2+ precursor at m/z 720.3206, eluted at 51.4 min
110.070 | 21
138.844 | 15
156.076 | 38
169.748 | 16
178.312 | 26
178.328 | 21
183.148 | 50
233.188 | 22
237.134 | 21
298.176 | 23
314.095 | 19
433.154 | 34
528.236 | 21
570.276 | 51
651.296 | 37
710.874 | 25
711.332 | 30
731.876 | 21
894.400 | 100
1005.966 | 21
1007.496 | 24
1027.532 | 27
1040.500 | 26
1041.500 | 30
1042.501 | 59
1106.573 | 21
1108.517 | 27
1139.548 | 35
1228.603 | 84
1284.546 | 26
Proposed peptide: DSETIGWHVMQH (0.90)
Mods: none; Share of listed intensity explained: 36%; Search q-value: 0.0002; Precursor neutral mass: 1438.627 Da; Peptide ends: one end was not made by the enzyme
Matched peaks:
156.076: y1
651.296: y5
894.400: y7
1007.496: y8
1108.517: y9
433.154: b4
1284.546: b11
314.095: b3-H2O
528.236: b5-H2O
110.070: H immonium

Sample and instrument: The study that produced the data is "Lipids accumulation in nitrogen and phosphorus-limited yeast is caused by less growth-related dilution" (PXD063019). Species listed for the study: Yarrowia lipolytica and Rhodotorula toruloides. Sample conditions: strain: IFO0880; material: cells; method: label-free data-dependent acquisition, Orbitrap Fusion Lumos. The sample was digested using trypsin. Spectra were acquired by HCD fragmentation.